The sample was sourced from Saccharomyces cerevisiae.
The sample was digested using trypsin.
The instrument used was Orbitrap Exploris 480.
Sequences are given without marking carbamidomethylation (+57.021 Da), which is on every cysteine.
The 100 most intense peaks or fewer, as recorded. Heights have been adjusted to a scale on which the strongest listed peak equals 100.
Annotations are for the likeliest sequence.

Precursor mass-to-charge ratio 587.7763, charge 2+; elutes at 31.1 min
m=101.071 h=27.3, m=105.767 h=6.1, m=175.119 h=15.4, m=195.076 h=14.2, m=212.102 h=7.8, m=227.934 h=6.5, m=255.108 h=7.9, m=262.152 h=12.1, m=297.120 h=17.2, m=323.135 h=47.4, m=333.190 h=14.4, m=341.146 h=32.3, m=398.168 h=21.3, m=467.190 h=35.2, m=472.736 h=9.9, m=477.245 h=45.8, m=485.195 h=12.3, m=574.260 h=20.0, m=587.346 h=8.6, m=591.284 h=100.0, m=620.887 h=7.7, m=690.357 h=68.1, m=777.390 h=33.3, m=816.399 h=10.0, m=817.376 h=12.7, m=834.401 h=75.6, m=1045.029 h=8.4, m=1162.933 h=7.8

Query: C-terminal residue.
R = arginine.

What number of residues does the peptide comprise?
Residues: 12.

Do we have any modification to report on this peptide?
Yes, report cyclisation to pyroglutamate on the N-terminus.

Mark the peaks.
* 175.119 = y1+ +R
* 262.152 = y2+ +S
* 333.190 = y3+ +A
* 477.245 = y5+ +GS
* 591.284 = y6+ +N
* 690.357 = y7+ +V
* 777.390 = y8+ +S
* 834.401 = y9+ +G
* 341.146 = b3+ +(-17.03)-QTQ
* 398.168 = b4+ +G
* 485.195 = b5+ +S
* 574.260 = y6-NH3+
* 816.399 = y9-H2O+
* 817.376 = y9-NH3+
* 472.736 = y10-H2O++
* 195.076 = b2-H2O+
* 323.135 = b3-H2O+
* 467.190 = b5-H2O+
* 101.071 = Q immonium

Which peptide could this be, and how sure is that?
(-17.03)-QTQGSVNGSASR (confidence 99%)

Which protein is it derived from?
Succinate dehydrogenase [ubiquinone] flavoprotein subunit, mitochondrial (SDH1, Q00711), residues 29 to 40.